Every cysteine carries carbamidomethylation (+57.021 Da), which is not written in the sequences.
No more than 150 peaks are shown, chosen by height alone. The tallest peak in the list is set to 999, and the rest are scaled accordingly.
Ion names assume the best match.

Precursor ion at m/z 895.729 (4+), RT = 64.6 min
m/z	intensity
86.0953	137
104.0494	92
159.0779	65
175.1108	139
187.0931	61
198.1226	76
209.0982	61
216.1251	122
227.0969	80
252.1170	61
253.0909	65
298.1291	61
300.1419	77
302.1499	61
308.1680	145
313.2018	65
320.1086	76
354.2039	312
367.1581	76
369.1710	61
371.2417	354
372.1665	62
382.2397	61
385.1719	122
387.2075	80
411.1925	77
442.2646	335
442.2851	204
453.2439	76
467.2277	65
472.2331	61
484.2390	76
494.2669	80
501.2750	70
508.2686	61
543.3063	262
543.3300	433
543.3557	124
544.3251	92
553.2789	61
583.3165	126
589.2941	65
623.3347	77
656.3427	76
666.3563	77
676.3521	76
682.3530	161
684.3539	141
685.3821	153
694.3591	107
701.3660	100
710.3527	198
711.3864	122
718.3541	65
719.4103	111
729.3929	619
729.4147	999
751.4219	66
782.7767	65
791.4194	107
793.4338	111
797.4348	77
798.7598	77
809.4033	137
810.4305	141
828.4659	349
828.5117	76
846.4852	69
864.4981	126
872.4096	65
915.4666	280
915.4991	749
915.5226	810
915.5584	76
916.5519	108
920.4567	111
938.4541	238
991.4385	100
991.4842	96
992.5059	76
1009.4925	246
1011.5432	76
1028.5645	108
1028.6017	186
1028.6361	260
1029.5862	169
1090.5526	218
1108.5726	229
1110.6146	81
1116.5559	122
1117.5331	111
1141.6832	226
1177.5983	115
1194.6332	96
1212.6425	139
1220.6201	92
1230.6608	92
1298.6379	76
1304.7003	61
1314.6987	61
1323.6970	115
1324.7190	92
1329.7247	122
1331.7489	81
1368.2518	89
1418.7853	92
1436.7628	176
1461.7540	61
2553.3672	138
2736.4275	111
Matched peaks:
y3 +PVR: 371.2417
y4 +A: 442.2851
y5 +T: 543.3300
y6 +W: 729.4147
y7 +V: 828.4659
y8 +S: 915.4991
y9 +L: 1028.6017
y10 +L: 1141.6832
y12 +GM: 1329.7247
b7: 710.3527
b8 +V: 809.4033
b9 +E: 938.4541
b10 +A: 1009.4925
b11 +V: 1108.5726
b13 +SK: 1323.6970
b14 +L: 1436.7628
y3-NH3: 354.2039
y6-H2O: 711.3864
y7-H2O: 810.4305
y9-NH3: 1011.5432
y12-H2O++: 656.3427
y23-H2O: 2553.3672
b4-H2O: 385.1719
b5-H2O: 484.2390
b8-H2O: 791.4194
b9-H2O: 920.4567
b10-H2O: 991.4842
b11-H2O: 1090.5526
b12-H2O: 1177.5983
b12-H2O++: 589.2941
b14-H2O: 1418.7853
b21-NH3++: 1117.5331
b25-NH3++: 1324.7190
b26-NH3++: 1368.2518
a7: 682.3530
int. LMG: 302.1499
int. VAH: 308.1680
int. MGM: 320.1086
int. VWT: 387.2075
int. PSKEEL: 684.3539
immonium L/I: 86.0953
y5 13C: 544.3251
Assignment: ESVSVAHVEAVSKLPSKEELMGMLLSVWTAPVR
How sure: 99%
Formula: C159H263N41O48S2
Backbone bonds with an ion: 16 of 32

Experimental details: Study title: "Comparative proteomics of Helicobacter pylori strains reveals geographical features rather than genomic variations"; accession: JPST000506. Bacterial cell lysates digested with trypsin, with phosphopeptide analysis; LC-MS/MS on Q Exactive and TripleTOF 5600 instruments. Recorded for this sample: organism: Helicobacter pylori. Enzyme: trypsin.